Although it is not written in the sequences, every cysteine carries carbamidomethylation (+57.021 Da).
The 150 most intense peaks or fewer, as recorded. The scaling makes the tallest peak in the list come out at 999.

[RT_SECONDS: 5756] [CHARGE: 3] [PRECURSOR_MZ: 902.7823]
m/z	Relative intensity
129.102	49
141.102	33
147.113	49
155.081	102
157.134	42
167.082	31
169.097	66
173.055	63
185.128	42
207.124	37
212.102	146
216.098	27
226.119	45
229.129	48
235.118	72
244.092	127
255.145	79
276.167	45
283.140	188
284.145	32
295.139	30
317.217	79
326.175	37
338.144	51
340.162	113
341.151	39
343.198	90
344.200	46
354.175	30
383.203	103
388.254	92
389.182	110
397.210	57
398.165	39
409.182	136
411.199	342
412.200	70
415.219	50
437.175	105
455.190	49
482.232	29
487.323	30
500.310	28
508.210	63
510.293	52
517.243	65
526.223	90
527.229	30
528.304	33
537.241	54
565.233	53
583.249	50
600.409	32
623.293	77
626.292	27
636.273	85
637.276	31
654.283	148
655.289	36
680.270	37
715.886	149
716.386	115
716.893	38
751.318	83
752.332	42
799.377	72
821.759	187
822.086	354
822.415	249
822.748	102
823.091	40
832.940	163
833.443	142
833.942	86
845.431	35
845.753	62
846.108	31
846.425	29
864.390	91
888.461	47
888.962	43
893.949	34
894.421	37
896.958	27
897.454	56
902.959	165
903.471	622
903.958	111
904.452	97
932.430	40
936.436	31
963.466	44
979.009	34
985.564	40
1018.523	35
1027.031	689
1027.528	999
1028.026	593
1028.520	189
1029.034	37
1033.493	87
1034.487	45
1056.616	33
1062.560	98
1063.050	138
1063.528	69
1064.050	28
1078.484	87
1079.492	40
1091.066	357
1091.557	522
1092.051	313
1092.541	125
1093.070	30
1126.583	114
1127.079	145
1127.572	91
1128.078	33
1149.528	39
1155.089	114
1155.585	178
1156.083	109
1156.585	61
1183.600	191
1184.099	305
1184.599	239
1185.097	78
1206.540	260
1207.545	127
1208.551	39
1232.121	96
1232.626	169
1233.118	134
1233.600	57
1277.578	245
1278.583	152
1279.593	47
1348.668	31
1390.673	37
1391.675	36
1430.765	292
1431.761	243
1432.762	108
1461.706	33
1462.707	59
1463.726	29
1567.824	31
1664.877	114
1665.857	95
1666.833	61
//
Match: GDAPGGAGAPYQPHPGGYANAAELVAGLK, 99%
Modifications: none | Calculated monoisotopic mass: 2705.3198 Da | Matched intensity: 63% | Neutral mass: 2705.325 Da
Explained peaks:
y1-H2O	129.10
y1	147.11
b2	173.06
internal PGG	212.10
a3	216.10
internal APG	226.12
b3	244.09
internal APGG	283.14
internal APGG 13C	284.15
y3	317.22
internal PGGAG	340.16
b4	341.15
y4	388.25
internal PYQ	389.18
b5	398.17
internal PGGAGA	411.20
internal PGGAGA 13C	412.20
b6-H2O	437.18
b6	455.19
y5	487.32
b7-H2O	508.21
b7	526.22
b7 13C	527.23
b8-H2O	565.23
b8	583.25
y6	600.41
internal PYQPH	623.29
a9	626.29
b9-H2O	636.27
b9-H2O 13C	637.28
b9	654.28
b9 13C	655.29
y15^2+	715.89
y15^2+ 13C	716.39
y15^2+ 13C2	716.89
y26^3+	821.76
y26^3+ 13C	822.09
y26^3+ 13C2	822.42
y26^3+ 13C3	822.75
y17^2+	832.94
y17^2+ 13C	833.44
y17^2+ 13C2	833.94
y27^3+	845.43
y18-NH3^2+	888.46
y18-NH3^2+ 13C	888.96
y18^2+	896.96
y18^2+ 13C	897.45
y10	985.56
y20-NH3^2+	1018.52
y20^2+	1027.03
y20^2+ 13C	1027.53
y20^2+ 13C2	1028.03
y20^2+ 13C3	1028.52
y11	1056.62
y21^2+	1062.56
y22^2+	1091.07
y23^2+	1126.58
y23^2+ 13C	1127.08
y23^2+ 13C2	1127.57
y23^2+ 13C3	1128.08
y24^2+	1155.09
y24^2+ 13C	1155.59
y24^2+ 13C2	1156.08
y24^2+ 13C3	1156.59
y25^2+	1183.60
y25^2+ 13C	1184.10
y25^2+ 13C2	1184.60
y25^2+ 13C3	1185.10
y26^2+	1232.12
y26^2+ 13C	1232.63
y26^2+ 13C2	1233.12
y15	1430.77
y15 13C	1431.76
y15 13C2	1432.76
y16	1567.82
y17	1664.88

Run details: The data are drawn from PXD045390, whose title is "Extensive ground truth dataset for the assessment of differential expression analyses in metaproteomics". The digesting enzyme was trypsin. MS2 spectra: HCD, acquired on Orbitrap Exploris 480.